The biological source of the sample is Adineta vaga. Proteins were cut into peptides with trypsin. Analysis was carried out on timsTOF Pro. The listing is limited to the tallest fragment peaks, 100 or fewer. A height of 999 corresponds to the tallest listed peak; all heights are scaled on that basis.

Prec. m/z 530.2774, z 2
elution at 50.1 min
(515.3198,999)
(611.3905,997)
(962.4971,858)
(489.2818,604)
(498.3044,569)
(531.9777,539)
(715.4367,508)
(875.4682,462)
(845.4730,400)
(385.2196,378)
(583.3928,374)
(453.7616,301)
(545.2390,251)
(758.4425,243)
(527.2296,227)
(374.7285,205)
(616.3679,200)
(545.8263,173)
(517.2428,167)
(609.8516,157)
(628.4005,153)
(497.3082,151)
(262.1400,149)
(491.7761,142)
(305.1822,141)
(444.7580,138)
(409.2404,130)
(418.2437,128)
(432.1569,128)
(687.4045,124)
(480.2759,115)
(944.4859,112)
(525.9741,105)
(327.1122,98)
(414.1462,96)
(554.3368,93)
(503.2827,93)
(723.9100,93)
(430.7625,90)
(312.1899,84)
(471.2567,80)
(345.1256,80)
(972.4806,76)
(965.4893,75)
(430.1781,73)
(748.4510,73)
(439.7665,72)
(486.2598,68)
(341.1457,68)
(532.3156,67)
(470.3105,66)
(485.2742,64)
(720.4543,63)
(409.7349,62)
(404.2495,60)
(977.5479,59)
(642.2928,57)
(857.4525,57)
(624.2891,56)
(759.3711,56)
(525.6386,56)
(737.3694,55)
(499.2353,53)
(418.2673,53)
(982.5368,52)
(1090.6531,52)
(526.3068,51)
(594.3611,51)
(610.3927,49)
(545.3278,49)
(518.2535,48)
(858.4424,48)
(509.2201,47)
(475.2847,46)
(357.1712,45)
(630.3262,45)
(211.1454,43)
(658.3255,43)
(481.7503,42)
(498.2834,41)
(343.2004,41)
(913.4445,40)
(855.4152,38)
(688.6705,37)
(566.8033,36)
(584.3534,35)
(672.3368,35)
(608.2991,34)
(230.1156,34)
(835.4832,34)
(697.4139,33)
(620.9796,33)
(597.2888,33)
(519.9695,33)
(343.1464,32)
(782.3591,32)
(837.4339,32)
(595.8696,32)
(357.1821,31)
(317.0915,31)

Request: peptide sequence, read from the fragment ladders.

For precursor m/z 530.2774 and charge 2+: neutral mass 1058.540 Da.

The y-ion series, read from the C-terminus, with a start of 19.018 (water plus a proton):
y 305.1822: +286.1644 = a stretch that the mass alone does not identify
y 418.2673: +113.0851 = L/I
y 515.3198: +97.0525 = P
y 628.4005: +113.0807 = L/I
y 715.4367: +87.0362 = S
y 875.4682: +160.0315 = C(+57.02)
y 962.4971: +87.0289 = S
Beyond the last y ion, up to the whole peptide (MH+): 97.05 = P

Here is the b series, read from the N-terminus and starting from a proton (1.007):
b 345.1256: +344.1183 = a stretch that the mass alone does not identify
b 432.1569: +87.0313 = S
b 545.2390: +113.0821 = L/I
b 642.2928: +97.0538 = P
b 913.4445: +271.1517 = a stretch that the mass alone does not identify
From the last b ion up to MH+ less water: 128.09 = K

The complement of y 305.1822 lies 158.07 from b 913.4445: possibly A + S, or G + T

Putting the steps together: PSC[Carbamidomethyl]SLPL[158.07]K. This is not a full sequence. Leu and Ile weigh the same, so both are written L.

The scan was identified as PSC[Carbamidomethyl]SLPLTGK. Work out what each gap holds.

The gap of 158.07 is TG, calculated 158.069.
Calculated mass 1058.543 Da; observed 1058.540 Da.

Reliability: 99%
Matched peaks:
y3	305.1822
int PLT	312.1899
b3-H2O	327.1122
b3	345.1256
b4-H2O	414.1462
y4	418.2673
b4	432.1569
y9(2+)	481.7503
y5-H2O	497.3082
y5	515.3198
a5	517.2428
b5-H2O	527.2296
b5	545.2390
y6-H2O	610.3927
b6-H2O	624.2891
y6	628.4005
b6	642.2928
y7	715.4367
b7-H2O	737.3694
y8-H2O	857.4525
y8-NH3	858.4424
y8	875.4682
b9	913.4445
y9-H2O	944.4859
y9	962.4971